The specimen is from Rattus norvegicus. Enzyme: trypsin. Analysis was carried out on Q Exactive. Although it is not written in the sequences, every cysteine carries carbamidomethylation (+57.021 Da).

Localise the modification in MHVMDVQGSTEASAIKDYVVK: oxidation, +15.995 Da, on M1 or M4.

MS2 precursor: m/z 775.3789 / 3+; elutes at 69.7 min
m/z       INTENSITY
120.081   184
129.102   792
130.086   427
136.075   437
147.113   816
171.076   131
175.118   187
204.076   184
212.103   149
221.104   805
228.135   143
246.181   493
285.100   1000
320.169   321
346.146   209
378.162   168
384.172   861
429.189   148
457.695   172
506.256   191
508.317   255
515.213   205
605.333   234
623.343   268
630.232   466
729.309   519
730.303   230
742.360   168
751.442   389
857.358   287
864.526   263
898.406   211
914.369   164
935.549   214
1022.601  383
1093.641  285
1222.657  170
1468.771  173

Evidence: b_2 at 285.100 and b_3 at 384.172. Fits M1. Does not fit M4. The residue carrying it is M1: M[Oxidation]HVMDVQGSTEASAIKDYVVK.

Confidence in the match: 0.99
Peak labels:
129.102 y_1-H2O
130.086 y_1-NH3
136.075 imm(Y)
147.113 y_1
221.104 b_2-CH4SO
228.135 internal-VQ
246.181 y_2
285.100 b_2
346.146 internal-VMD
384.172 b_3
429.189 b_7(2+)
457.695 b_8(2+)
508.317 y_4
515.213 b_4
605.333 y_5-H2O
623.343 y_5
630.232 b_5
729.309 b_6
751.442 y_6
857.358 b_7
864.526 y_7
914.369 b_8
935.549 y_8
1022.601 y_9
1093.641 y_10
1222.657 y_11